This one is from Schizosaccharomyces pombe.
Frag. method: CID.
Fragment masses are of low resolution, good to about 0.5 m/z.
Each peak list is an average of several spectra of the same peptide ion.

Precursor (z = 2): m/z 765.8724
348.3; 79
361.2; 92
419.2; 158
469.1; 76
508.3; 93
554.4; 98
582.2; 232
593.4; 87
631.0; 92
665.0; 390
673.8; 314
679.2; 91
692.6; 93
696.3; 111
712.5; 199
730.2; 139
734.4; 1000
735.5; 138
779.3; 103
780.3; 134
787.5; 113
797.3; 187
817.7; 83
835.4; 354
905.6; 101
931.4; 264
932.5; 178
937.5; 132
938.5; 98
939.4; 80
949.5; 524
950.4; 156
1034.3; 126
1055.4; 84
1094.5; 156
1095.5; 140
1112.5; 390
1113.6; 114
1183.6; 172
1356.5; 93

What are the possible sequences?
AIYAYNTPEFWR (confidence 0.99)

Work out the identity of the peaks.
348.3 [b(3)] | 361.2 [y(2)] | 419.2 [b(4)] | 508.3 [y(3)] | 554.4 [a(5)] | 582.2 [b(5)] | 665.0 [y(10)-H2O++] | 673.8 [y(10)++] | 679.2 [b(6)-NH3] | 696.3 [b(6)] | 734.4 [y(5)] | 735.5 [y(5) 13C] | 779.3 [b(7)-H2O] | 780.3 [b(7)-NH3] | 797.3 [b(7)] | 835.4 [y(6)] | 931.4 [y(7)-H2O] | 932.5 [y(7)-H2O 13C] | 949.5 [y(7)] | 950.4 [y(7) 13C] | 1094.5 [y(8)-H2O] | 1112.5 [y(8)] | 1113.6 [y(8) 13C] | 1183.6 [y(9)] | 1356.5 [b(11)]